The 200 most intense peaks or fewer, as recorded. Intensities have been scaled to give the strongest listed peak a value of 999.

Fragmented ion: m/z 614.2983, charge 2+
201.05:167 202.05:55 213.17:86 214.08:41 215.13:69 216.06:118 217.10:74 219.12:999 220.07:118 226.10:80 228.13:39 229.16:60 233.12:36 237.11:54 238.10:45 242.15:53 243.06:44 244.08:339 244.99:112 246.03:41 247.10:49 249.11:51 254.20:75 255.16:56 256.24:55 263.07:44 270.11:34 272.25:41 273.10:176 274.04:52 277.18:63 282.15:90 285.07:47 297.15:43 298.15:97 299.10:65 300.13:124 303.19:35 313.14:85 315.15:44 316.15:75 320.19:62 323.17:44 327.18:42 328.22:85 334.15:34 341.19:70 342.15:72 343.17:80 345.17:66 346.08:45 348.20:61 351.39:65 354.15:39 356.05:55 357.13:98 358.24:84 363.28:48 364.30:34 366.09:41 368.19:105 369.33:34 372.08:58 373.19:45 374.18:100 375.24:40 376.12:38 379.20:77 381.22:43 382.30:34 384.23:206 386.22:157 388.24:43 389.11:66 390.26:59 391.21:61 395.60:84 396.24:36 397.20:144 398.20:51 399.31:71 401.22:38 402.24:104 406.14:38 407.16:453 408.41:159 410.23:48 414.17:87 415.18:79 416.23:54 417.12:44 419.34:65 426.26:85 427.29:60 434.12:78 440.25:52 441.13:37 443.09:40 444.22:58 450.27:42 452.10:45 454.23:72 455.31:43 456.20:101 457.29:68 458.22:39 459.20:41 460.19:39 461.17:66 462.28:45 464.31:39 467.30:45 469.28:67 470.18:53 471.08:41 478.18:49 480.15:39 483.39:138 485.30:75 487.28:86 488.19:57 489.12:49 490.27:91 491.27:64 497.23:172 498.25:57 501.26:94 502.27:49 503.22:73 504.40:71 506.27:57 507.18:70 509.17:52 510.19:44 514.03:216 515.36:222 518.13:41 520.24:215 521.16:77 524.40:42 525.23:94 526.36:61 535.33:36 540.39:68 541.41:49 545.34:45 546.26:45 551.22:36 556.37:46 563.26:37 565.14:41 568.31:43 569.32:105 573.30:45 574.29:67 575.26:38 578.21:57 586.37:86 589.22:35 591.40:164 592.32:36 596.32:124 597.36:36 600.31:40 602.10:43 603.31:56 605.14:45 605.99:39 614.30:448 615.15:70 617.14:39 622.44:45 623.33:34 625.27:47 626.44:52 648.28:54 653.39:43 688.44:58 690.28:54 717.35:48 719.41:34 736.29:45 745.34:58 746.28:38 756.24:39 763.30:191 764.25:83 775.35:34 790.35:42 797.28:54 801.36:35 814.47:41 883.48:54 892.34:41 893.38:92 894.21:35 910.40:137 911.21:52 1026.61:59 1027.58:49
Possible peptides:
1. NEYLAGDFVSL [85%]
Modifications: none | Chemical formula: C56H82N12O19 | Calculated monoisotopic mass: 1226.5819 Da | Error: +0.1 ppm | Explained intensity: 12% | Bond coverage: 5 of 10 | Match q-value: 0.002 | Peptide ends: one end was not made by the enzyme | Residues whose order the peaks leave open: N1-Y3, A5-G6, V9-L11
Fragment annotation: b3 407.16, b4 520.24, b6 648.28, b7 763.30, b8 910.40, b4-NH3 503.22, b7-H2O 745.34, b7-NH3 746.28, b8-NH3 893.38, precursor(2+) 614.30

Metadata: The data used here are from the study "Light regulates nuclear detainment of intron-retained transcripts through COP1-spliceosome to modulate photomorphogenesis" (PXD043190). Organism(s): Arabidopsis thaliana. Experimental condition: genotype: DCS5 overexpression (YFP tag); treatment: immunoprecipitation bait DCS5 (YFP tag). The peptides come from proteins digested with trypsin. Fragmentation: HCD; instrument: Orbitrap Fusion.